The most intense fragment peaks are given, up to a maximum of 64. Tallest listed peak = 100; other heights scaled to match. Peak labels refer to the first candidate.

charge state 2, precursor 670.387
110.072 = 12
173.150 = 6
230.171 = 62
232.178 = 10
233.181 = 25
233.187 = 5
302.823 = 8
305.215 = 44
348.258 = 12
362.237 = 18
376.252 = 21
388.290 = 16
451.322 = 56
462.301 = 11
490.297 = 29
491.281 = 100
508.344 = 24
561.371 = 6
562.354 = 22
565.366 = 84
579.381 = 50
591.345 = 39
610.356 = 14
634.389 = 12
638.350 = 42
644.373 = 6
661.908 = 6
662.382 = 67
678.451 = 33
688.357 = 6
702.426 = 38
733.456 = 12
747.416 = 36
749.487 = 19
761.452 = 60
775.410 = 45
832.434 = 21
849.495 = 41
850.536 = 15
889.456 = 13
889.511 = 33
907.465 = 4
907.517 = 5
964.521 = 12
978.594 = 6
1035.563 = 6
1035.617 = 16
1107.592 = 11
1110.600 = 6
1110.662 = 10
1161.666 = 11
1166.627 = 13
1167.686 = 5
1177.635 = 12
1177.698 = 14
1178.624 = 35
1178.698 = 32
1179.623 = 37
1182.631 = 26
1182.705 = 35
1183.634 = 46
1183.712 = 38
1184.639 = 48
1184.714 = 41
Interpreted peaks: y1 +K(+304.21) = 451.322; y2 +G = 508.344; y3 +G = 565.366; y4 +H = 702.426; y5 +F = 849.495; y6 +D = 964.521; b1 +(+304.21)-A = 376.252; b2 +D = 491.281; b3 +F = 638.350; b4 +H = 775.410; b5 +G = 832.434; b6 +G = 889.456; a1 = 348.258; a3 = 610.356; a4 = 747.416; imm(H) = 110.072; intact tag = 305.215
Call: (+304.21)-ADFHGGK(+304.21) (99%)
PTMs: a TMTpro tag on the N-terminus and a TMTpro tag on K7; Chemical formula: C48[13C]14H96N12[15N]4O16; Share of listed intensity explained: 37%; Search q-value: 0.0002; Residues whose order the peaks leave open: none
Probably mixed in: (+304.21)-GQTAVQK(+304.21), 2+, precursor 670.42. Ions: b2 = 490.297; y2 = 579.381; b3 = 591.345; b4 = 662.382; y3 = 678.451; y4 = 749.487; b5 = 761.452; y5 = 850.536; b6 = 889.511; y6 = 978.594

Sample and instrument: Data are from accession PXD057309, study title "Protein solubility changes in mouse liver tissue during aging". Sample organism: Mus musculus. Proteins were digested with trypsin. Acquisition details: instrument Orbitrap Exploris 480, fragmentation HCD.